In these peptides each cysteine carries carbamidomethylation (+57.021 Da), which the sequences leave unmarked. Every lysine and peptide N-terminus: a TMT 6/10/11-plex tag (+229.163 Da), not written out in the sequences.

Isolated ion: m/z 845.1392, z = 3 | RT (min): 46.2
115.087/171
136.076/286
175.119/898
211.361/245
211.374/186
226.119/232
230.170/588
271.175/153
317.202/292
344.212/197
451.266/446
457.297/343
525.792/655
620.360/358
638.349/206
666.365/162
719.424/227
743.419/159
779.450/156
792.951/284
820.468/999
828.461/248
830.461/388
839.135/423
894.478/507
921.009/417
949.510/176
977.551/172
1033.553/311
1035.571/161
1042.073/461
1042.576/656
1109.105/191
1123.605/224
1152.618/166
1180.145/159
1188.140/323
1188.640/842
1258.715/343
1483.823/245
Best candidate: SFTTIDRPQPLVAQGIEYLR
Probability correct: 99%
Alternative assignments: none
Mods: only the fixed ones | Formula: C112[13C]4H186N29[15N]O33 | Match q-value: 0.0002 | Protein match: Outer membrane protein assembly factor BamD (DQK91_06850, A0A6P1ZJD9) | Location: 123-142 | Neutral mass: 2532.396 Da | Order not shown by the fragments: P8-Q9, P10-L11, A13-G15
Fragment matches: 136.076 -> Y immonium, 175.119 -> y1, 226.119 -> PQ internal, 230.170 -> intact tag, 271.175 -> y2-NH3, 317.202 -> b1, 451.266 -> y3, 525.792 -> b7²⁺, 638.349 -> b9²⁺, 666.365 -> b4, 743.419 -> b11²⁺, 779.450 -> b5, 792.951 -> b12²⁺, 820.468 -> y14²⁺, 839.135 -> parent-H2O³⁺, 894.478 -> b6, 921.009 -> b15²⁺, 949.510 -> y8, 977.551 -> b16²⁺, 1033.553 -> b7-NH3, 1035.571 -> y18²⁺, 1042.073 -> b17²⁺, 1042.576 -> b17²⁺ M+1, 1109.105 -> y19²⁺, 1123.605 -> b18²⁺, 1180.145 -> b19²⁺, 1258.715 -> y11, 1483.823 -> y13

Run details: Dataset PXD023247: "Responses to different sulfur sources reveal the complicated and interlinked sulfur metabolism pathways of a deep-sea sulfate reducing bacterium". Species: Oceanidesulfovibrio marinus. Conditions of this sample: run type: fraction series; strain: CS1; material: cells. Peptides were generated by digestion with trypsin. Spectra were recorded on Q Exactive Plus using HCD fragmentation.